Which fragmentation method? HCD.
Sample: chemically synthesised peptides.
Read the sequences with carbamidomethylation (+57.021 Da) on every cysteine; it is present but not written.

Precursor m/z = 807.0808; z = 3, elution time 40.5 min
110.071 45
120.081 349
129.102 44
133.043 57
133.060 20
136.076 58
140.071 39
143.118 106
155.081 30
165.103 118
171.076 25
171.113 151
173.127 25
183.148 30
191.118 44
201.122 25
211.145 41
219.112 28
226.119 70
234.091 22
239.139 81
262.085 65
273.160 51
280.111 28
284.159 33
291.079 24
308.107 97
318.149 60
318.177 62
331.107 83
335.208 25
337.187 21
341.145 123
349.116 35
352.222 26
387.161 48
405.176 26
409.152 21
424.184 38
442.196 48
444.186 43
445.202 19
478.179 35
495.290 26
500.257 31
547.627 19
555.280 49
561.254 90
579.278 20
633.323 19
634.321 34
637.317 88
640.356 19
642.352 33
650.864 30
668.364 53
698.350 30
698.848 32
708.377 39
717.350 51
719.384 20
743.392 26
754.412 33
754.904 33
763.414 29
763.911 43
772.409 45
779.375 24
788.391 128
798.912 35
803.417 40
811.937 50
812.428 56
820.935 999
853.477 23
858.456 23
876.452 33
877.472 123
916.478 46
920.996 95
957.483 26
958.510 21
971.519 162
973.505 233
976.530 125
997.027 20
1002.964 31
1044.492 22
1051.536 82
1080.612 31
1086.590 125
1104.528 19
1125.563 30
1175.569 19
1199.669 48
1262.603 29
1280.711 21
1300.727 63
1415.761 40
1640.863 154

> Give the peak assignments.
  561.254 y6+
  717.350 y7+
  788.391 y8+
  916.478 y9+
  973.505 y10+
  1086.590 y11+
  1199.669 y12+
  1300.727 y13+
  650.864 y13++
  1415.761 y14+
  708.377 y14++
  772.409 y15++
  1640.863 y16+
  820.935 y16++
  877.472 y17++
  920.996 y18++
  971.519 y19++
  1051.536 y20++
  171.113 b2+
  318.177 b3+
  779.375 b7+
  642.352 y13-NH3++
  763.414 y15-H2O++
  811.937 y16-H2O++
  812.428 y16-NH3++
  143.118 a2+
  155.081 PG internal
  173.127 SI-CO internal
  183.148 IP-CO internal
  191.118 AF-CO internal
  201.122 SI internal
  211.145 IP internal
  219.112 AF internal
  226.119 PQ internal
  234.091 CT-CO internal
  262.085 CT internal
  280.111 FC-CO internal
  308.107 FC internal
  331.107 CTS-H2O internal
  341.145 PQD internal
  349.116 CTS internal
  409.152 FCT internal
  442.196 PQDT internal
  555.280 PQDTL internal
  668.364 PQDTLL internal
  120.081 immonium F
  133.043 immonium C(cam)
  763.911 y15-H2O++ isotope

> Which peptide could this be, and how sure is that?
VAFCTSIPQDTLLGKARPGTTAD [very strong]

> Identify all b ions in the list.
b2, b3 and b7.

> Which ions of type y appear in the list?
y6, y7, y8, y9, y10, y11, y12, y13, y14, y15, y16, y17, y18, y19 and y20.

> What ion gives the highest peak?
m/z 820.935 is due to y16++, that is, the last 16 residues (PQDTLLGKARPGTTAD), charge 2+.

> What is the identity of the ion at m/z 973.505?
The ion observed at m/z 973.505 is y10+. It represents the last 10 residues (GKARPGTTAD), charge 1+.